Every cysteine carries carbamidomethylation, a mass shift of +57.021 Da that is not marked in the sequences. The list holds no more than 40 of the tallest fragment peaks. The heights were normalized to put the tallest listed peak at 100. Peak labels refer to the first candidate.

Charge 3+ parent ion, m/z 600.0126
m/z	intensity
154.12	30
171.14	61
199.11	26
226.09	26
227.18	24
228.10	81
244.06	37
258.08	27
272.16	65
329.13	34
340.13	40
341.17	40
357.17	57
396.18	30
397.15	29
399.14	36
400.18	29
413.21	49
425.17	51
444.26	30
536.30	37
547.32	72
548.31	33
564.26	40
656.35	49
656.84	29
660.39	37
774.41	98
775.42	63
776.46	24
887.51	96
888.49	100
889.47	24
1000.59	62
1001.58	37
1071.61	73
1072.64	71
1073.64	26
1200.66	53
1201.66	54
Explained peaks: 774.41 = y6, 887.51 = y7, 228.10 = b2, 1071.61 = y9, 547.32 = y4, 272.16 = y2, 775.42 = y6 isotope, 1000.59 = y8, 357.17 = b3, 1200.66 = y10, 340.13 = b3-NH3, 660.39 = y5, 1001.58 = y8 isotope, 536.30 = y9^2+, 329.13 = a3, 548.31 = y4 isotope, 444.26 = y7^2+
Candidate peptides:
1) INELQEAIINLFKPR | 99%
Modified residues: none
Formula: C82H136N22O23
Error: +0.6 ppm
Intensity explained: 51%
Bonds covered: 10 of 14
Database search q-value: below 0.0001
Protein: Peptidase C14, caspase catalytic subunit p20 (Tery_2471, Q111Z3)
Location: 81-95
Order taken from the database: I1-N2, L4-Q5, F12-K13, P14-R15

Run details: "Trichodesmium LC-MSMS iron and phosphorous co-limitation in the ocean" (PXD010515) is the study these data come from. The material is from Trichodesmium erythraeum IMS101. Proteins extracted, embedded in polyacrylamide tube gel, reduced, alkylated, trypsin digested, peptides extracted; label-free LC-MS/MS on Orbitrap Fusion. The sample: strain: IMS101. Enzymatic digestion was performed using trypsin. Instrument: Orbitrap Fusion. Low-resolution MS/MS; allow 0.5 m/z on fragment masses.